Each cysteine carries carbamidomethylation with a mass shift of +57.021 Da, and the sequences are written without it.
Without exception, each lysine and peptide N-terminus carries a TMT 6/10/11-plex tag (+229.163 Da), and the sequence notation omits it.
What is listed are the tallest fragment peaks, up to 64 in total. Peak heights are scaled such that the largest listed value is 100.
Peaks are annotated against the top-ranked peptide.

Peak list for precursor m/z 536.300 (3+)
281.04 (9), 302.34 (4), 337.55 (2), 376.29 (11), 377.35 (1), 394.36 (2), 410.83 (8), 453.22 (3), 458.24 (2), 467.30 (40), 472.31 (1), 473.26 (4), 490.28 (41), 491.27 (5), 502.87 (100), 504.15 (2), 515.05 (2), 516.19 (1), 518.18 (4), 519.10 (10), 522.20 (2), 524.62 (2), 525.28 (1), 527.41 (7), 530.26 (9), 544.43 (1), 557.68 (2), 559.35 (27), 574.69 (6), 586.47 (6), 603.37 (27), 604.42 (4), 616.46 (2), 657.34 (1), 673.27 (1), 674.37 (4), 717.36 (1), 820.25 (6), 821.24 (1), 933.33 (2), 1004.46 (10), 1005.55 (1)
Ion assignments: y3++ at 302.34; y1 at 376.29; y1 isotope at 377.35; b5++ at 410.83; b6++ at 467.30; y2 at 490.28; y2 isotope at 491.27; b7++ at 502.87; p-H2O+++ at 530.26; y3 at 603.37; y3 isotope at 604.42; y4 at 674.37; b5 at 820.25; b5 isotope at 821.24; b6 at 933.33; b7 at 1004.46; b7 isotope at 1005.55
Rank 1: NEAEM(ox)LAINK
Certainty: near certain
Not ruled out: none in contention
Modifications: oxidation on M5; Elemental formula: C63[13C]8H121N15[15N]2O22S; Calculated mass: 1605.8802 Da; Matched intensity: 73%; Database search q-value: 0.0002; Protein match: Pyrethroid hydrolase Ces2e (Ces2e, Q8BK48); Position in protein: 296-305; Observed mass: 1605.878 Da

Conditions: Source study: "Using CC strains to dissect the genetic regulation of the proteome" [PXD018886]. Sample origin: Mus musculus. Liver lysed in urea/EPPS, reduced, alkylated, Lys-C/trypsin digested, TMT11plex labelled with pooled reference channel, basic pH reversed-phase fractionation (12 of 24 fractions), nanoLC on Accucore C18, Orbitrap Fusion Lumos SPS-MS3. Protein digestion was performed with trypsin. Note that the data were acquired on Orbitrap Fusion Lumos with CID fragmentation. Fragment masses are of low resolution, good to about 0.5 m/z.